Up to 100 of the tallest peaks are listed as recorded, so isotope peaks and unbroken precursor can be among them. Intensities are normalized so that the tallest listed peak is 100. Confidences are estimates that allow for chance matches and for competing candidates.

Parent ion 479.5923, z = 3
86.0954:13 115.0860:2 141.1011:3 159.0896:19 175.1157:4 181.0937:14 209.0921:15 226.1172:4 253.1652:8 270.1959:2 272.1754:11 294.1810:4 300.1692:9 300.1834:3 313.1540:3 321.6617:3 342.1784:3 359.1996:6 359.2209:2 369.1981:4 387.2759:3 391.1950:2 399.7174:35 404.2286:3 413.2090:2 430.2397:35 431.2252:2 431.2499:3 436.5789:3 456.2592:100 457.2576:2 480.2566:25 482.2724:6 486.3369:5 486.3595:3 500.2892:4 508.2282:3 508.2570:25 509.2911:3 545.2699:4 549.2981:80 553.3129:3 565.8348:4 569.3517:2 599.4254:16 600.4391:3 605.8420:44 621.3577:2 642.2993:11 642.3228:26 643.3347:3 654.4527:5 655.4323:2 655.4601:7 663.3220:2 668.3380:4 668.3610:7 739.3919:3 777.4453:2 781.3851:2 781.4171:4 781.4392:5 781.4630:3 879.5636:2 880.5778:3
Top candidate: EPLWIRPDAPSR
Assignment confidence: 99%
Alternatives: nothing close
Modifications: none | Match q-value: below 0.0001 | Protein: Cystathionine beta-synthase (CBS, P35520) | Organism: Homo sapiens | Stretches of unproven order: P10-S11
Fragment annotation:
- immonium L/I, 86.10
- immonium W, 159.09
- y1, 175.12
- b2-H2O, 209.09
- internal-IR, 270.20
- internal-LW-CO, 272.18
- internal-LW, 300.17
- y6-NH3++, 313.15
- y6++, 321.66
- y3-NH3, 342.18
- y3, 359.20
- y7-NH3++, 391.20
- y7++, 399.72
- y10+++, 404.23
- y4-NH3, 413.21
- y4, 430.24
- y11+++, 436.58
- y8++, 456.26
- internal-IRPD, 482.27
- b4-H2O, 508.26
- y5, 545.27
- y9++, 549.30
- y10++, 605.84
- y6, 642.32
- b6-H2O, 777.45
- y7-NH3, 781.39

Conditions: Material from Homo sapiens was analysed. Digestion enzyme: trypsin. Tandem mass spectra were obtained on TripleTOF 5600.